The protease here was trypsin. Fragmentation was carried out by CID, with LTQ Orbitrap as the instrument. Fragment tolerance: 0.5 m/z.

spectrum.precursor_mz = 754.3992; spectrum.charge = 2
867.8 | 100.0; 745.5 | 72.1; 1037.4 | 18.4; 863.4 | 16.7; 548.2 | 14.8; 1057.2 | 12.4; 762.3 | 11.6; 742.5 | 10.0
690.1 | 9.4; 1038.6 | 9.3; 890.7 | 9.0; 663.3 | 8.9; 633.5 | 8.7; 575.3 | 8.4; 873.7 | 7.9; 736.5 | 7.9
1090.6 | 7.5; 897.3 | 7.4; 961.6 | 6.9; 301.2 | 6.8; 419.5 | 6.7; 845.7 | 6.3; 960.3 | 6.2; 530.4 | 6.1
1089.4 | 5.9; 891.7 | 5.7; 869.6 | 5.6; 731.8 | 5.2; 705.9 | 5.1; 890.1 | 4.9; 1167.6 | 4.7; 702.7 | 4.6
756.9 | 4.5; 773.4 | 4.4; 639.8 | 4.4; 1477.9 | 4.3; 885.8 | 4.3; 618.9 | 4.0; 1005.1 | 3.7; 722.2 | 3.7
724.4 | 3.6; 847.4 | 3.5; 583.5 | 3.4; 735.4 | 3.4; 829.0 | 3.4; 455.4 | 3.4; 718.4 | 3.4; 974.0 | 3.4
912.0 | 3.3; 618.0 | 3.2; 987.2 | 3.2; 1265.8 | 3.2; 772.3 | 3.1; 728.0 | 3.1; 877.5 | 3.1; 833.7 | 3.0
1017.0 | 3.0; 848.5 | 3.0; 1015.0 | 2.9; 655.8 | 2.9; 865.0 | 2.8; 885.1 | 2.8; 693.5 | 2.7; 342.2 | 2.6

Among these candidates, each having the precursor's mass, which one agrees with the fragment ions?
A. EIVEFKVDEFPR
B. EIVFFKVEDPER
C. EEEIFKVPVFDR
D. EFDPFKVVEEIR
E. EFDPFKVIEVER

It's A: EIVEFKVDEFPR. Tally of matched b and y ions: 16 for A, 6 for B, 2 for C, 2 for D and 2 for E.

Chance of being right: 0.99
What each peak is: 342.2 is b3+, 548.2 is y4+, 575.3 is y9-H2O++ or y9-NH3++, 633.5 is y10++, 663.3 is y5+, 690.1 is y11++, 718.4 is a6+, 745.5 is precursor-H2O++, 762.3 is y6+, 960.3 is b8+, 1037.4 is y8+, 1038.6 is y8+ M+1, 1089.4 is b9+